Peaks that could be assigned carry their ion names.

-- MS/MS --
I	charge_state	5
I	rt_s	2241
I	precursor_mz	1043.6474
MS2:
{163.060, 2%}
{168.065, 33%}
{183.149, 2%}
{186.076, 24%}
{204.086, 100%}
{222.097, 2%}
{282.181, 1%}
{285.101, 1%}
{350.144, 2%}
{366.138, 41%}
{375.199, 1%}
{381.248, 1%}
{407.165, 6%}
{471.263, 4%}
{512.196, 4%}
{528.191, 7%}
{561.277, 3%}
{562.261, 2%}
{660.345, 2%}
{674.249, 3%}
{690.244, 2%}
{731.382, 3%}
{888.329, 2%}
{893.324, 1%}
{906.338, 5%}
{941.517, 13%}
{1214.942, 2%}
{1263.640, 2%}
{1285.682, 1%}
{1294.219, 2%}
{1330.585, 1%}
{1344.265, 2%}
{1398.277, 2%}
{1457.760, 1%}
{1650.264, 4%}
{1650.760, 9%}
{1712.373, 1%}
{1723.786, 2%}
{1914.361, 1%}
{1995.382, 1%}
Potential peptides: unidentified

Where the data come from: Digestion enzyme: trypsin. The data were collected using HCD fragmentation.